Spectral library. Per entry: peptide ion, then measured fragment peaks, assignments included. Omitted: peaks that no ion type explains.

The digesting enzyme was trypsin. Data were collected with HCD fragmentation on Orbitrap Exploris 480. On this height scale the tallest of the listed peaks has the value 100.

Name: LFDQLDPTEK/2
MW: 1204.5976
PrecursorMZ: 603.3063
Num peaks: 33
101.072 6 Q immonium
120.082 73 F immonium
129.103 26 y(1)-H2O
130.087 6 y(1)-NH3
147.114 11 y(1)
233.166 84 a(2)
244.094 12 DQ internal
258.147 4 y(2)-H2O
261.161 20 b(2)
263.105 5 FD internal
276.158 4 y(2)
310.142 3 PTE-H2O internal
328.153 4 PTE internal
357.180 3 DQL internal
376.188 12 b(3)
377.205 6 y(3)
391.164 8 FDQ internal
456.249 11 y(4)-H2O
472.208 4 DQLD internal
474.258 100 y(4)
476.255 2 a(4)
504.247 6 b(4)
538.250 3 y(9)-NH3++
546.766 3 y(9)++
589.284 30 y(5)
702.372 27 y(6)
812.425 3 y(7)-H2O
813.403 15 y(7)-NH3
830.431 18 y(7)
927.453 4 y(8)-H2O
928.433 7 y(8)-NH3
945.457 94 y(8)
1092.528 28 y(9)
Posterior probability: 90%

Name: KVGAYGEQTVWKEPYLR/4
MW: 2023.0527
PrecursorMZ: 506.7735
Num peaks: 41
101.072 19 Q immonium
102.056 39 E immonium
129.067 8 GA internal
136.076 78 Y immonium
159.077 7 GE-CO internal
159.092 32 W immonium
173.129 24 TV-CO internal
175.120 13 y(1)
187.071 16 GE internal
201.125 8 TV internal
274.665 13 y(4)++
288.208 5 y(2)
315.183 14 WK internal
328.236 9 a(4)
349.152 5 GAYG internal
356.231 29 b(4)
403.235 13 y(6)++
444.228 10 WKE internal
451.273 15 y(3)
478.196 4 YGEQ internal
491.300 8 a(5)
496.275 43 y(7)++
519.294 19 b(5)
545.809 10 y(8)++
548.322 100 y(4)
576.317 27 b(6)
596.334 34 y(9)++
651.354 14 y(10)-H2O++
651.850 35 y(10)-NH3++
659.354 10 y(5)-H2O
677.364 61 y(5)
705.362 23 b(7)
744.387 9 y(12)-H2O++
744.894 14 y(12)-H2O++ isotope
753.395 11 y(12)++
805.461 46 y(6)
825.919 4 y(13)-H2O++
833.421 9 b(8)
916.456 5 b(9)-H2O
991.542 33 y(7)
1090.615 7 y(8)
Posterior probability: 99%